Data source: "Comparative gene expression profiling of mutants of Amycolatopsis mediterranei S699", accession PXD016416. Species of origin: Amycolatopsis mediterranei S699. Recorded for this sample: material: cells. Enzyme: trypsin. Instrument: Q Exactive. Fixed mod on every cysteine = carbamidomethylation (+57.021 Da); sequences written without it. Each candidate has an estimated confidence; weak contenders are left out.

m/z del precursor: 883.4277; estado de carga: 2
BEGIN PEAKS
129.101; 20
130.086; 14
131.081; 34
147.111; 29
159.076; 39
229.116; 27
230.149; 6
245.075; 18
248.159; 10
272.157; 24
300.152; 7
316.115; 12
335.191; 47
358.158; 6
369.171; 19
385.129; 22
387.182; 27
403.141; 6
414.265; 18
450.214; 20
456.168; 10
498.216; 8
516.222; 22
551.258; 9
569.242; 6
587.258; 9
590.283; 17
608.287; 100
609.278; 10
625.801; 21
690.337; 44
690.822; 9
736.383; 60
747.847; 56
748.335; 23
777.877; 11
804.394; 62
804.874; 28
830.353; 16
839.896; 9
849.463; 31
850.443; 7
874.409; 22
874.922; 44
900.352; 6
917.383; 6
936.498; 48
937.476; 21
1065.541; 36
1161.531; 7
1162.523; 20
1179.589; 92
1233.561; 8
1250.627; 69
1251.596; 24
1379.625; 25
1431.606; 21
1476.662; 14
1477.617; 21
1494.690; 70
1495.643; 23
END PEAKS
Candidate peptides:
  SAIDEANESLKGTDSTK: 99%
Modified residues: none | Error: +1.8 ppm | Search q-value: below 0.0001 | From protein: Chaperone protein DnaK (dnaK, A0A9R0P7W7) | Precursor neutral mass: 1764.841 Da
Fragment annotation: 129.101 [y1-18] | 130.086 [y1-17] | 131.081 [a2] | 147.111 [y1] | 159.076 [b2] | 229.116 [internal ID] | 230.149 [y2-18] | 245.075 [internal DE] | 248.159 [y2] | 272.157 [b3] | 316.115 [internal DEA] | 335.191 [y3] | 358.158 [internal IDE] | 369.171 [b4-18] | 387.182 [b4] | 450.214 [y4] | 498.216 [b5-18] | 516.222 [b5] | 551.258 [y5] | 587.258 [b6] | 590.283 [y6-18] | 608.287 [y6] | 690.337 [y13(2+)] | 736.383 [y7] | 747.847 [y14(2+)] | 804.394 [y15(2+)] | 830.353 [b8] | 839.896 [y16(2+)] | 849.463 [y8] | 874.409 [prec-18(2+)] | 874.922 [prec-17(2+)] | 900.352 [b9-17] | 917.383 [b9] | 936.498 [y9] | 1065.541 [y10] | 1179.589 [y11] | 1250.627 [y12] | 1476.662 [y14-18] | 1494.690 [y14]